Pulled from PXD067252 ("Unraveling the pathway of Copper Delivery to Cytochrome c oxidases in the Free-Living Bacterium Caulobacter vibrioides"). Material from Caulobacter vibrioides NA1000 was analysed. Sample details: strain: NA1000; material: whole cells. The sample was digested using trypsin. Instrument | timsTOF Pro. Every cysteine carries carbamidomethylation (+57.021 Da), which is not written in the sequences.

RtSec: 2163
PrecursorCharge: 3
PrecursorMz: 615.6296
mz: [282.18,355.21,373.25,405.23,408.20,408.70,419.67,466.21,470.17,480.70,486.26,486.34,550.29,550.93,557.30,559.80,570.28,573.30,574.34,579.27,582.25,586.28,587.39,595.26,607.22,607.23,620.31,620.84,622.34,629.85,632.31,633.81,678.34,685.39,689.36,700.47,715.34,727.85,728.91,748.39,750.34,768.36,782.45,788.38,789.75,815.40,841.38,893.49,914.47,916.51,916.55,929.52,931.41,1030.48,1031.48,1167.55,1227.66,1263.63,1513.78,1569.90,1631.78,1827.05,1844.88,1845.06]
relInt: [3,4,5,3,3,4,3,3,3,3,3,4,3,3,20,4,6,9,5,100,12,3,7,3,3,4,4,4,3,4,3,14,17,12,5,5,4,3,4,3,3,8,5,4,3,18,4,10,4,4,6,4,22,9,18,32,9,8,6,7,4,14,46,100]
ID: SEDHLSVYVHVPFCR
Conf.: near certain, 99%
Competing matches: none in contention
Mods: only the fixed ones
Elemental formula: C82H121N23O24S
Intensity explained: 47%
Backbone bonds with an ion: 7 of 14
Peak labels:
mz,ion
408.20,y6++
466.21,b8++
579.27,y4
582.25,b5
632.31,y10++
633.81,b11++
678.34,y5
748.39,y12-H2O++
750.34,b7-H2O
768.36,b7
815.40,y6
914.47,y7
931.41,b8
1030.48,b9
1167.55,b10
1263.63,y10
1513.78,y12
1844.88,precursor